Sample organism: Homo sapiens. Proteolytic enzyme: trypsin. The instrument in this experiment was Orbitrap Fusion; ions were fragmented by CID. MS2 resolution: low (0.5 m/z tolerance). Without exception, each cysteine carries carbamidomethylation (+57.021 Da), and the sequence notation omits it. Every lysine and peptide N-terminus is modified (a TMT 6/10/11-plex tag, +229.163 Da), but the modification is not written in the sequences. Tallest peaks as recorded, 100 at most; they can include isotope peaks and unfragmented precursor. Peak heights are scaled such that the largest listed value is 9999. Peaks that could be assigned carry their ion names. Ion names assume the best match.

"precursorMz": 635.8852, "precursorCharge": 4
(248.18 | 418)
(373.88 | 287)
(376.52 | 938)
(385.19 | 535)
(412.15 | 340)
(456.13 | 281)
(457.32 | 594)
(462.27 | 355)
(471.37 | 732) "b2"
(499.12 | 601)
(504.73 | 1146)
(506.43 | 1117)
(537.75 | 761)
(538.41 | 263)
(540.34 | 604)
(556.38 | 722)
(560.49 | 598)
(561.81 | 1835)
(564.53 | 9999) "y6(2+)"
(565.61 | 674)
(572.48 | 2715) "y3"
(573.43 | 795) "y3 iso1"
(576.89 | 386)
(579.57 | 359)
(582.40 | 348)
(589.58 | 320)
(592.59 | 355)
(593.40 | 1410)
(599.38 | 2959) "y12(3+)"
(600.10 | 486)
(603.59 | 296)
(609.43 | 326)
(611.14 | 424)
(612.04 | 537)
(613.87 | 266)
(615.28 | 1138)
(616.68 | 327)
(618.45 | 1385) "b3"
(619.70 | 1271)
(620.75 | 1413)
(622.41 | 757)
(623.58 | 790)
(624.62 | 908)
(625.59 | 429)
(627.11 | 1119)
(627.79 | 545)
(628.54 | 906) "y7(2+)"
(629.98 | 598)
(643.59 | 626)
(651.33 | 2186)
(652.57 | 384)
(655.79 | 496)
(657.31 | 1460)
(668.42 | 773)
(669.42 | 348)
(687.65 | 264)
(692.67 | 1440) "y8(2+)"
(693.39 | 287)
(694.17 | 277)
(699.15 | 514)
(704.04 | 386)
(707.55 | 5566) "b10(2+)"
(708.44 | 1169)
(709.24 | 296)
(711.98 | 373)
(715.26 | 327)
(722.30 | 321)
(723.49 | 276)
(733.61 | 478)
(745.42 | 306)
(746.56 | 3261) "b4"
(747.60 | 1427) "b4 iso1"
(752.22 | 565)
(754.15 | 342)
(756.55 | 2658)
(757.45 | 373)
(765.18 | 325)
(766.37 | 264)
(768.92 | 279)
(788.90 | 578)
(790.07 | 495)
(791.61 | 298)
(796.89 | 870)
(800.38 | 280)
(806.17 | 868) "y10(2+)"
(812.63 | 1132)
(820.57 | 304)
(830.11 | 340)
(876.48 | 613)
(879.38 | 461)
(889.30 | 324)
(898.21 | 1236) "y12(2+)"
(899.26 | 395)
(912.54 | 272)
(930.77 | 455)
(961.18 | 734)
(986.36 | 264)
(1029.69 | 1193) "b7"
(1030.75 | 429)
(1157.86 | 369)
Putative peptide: QIFQPSVQQQPTKPVK
Estimated confidence: high, 99%
Next best: none found
Calculated monoisotopic mass: 2539.5095 Da; Precursor mass error: +0.9 ppm; Share of listed intensity explained: 40%; Bond coverage: 9 of 15; Protein match: Zinc finger MYM-type protein 2 (ZMYM2, Q9UBW7); Protein's organism: Homo sapiens; Order taken from the database: Q1-I2, P5-S6, P11-K13, P14-K16